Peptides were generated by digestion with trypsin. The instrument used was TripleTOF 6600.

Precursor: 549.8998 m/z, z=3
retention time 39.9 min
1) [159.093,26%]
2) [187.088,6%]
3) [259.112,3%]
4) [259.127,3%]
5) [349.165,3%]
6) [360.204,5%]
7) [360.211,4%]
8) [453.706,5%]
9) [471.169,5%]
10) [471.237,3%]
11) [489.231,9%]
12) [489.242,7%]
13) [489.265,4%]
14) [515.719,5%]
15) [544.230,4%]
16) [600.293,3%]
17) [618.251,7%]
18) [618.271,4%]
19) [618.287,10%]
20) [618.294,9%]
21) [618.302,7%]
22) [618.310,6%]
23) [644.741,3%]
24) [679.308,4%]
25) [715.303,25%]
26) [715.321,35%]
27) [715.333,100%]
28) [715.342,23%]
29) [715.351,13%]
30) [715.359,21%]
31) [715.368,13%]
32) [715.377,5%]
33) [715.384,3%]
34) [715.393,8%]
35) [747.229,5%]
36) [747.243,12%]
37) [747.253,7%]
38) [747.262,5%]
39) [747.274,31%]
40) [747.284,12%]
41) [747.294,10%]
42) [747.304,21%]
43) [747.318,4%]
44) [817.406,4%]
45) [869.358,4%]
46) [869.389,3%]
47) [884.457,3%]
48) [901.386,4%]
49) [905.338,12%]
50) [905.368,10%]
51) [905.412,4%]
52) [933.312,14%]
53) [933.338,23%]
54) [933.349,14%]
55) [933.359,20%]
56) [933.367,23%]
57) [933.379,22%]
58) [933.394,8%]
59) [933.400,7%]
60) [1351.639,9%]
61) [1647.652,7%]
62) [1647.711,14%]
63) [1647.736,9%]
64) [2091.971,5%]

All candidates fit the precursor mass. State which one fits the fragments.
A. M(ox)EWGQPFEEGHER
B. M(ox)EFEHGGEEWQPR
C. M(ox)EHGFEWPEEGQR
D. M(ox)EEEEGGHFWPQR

C, sequence M(ox)EHGFEWPEEGQR.

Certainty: 95%
Fragment annotation: {"715.333": "y6", "747.274": "b6", "159.093": "immonium W", "933.359": "b7", "618.287": "y5", "905.368": "a7", "489.242": "y4", "360.204": "y3", "471.169": "b4", "869.358": "b7-CH4SO", "544.230": "parent-NH3^3", "349.165": "y6-H2O^2", "471.237": "y4-H2O", "644.741": "b10^2"}